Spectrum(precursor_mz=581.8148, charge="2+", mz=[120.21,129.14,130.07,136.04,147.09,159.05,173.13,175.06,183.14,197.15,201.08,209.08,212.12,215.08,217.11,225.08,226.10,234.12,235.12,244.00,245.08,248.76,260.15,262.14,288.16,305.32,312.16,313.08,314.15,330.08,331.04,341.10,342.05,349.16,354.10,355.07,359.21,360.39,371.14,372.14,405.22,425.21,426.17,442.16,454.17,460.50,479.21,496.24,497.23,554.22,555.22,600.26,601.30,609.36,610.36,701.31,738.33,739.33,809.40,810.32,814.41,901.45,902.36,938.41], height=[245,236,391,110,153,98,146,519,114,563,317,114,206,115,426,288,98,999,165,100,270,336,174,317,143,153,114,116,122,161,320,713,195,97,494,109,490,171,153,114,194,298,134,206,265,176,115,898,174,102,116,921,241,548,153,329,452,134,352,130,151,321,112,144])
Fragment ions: 175.06 is y1 +R | 288.16 is y2 +L | 359.21 is y3 +A | 496.24 is y4 +H | 609.36 is y5 +I | 305.32 is y5++ | 738.33 is y6 +E | 809.40 is y7 +A | 405.22 is y7++ | 938.41 is y8 +E | 225.08 is b2 +[-18.0106]-EI | 354.10 is b3 +E | 425.21 is b4 +A | 554.22 is b5 +E | 341.10 is y3-H2O | 479.21 is y4-NH3 | 197.15 is a2 | 355.07 is b3 13C | 360.39 is y3 13C | 497.23 is y4 13C | 610.36 is y5 13C | 739.33 is y6 13C | 810.32 is y7 13C
Best candidate: [-18.0106]-EIEAEIHALR
Confidence in the match: 0.99
Modifications: dehydration on the N-terminus | Formula: C51H83N15O16 | Monoisotopic mass: 1161.6142 Da | Precursor mass error: +0.7 ppm | Explained intensity: 44% | Measured neutral mass: 1161.615 Da | Residues whose order the peaks leave open: E1-I2

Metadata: The sample comes from Rattus norvegicus. The sample: strain: Sprague Dawley; material: ventral tegmental area tissue; extract: RIPA lysate, SDS-PAGE in-gel trypsin digest. Data acquired on Orbitrap Fusion Lumos. Fragment tolerance: 0.5 m/z.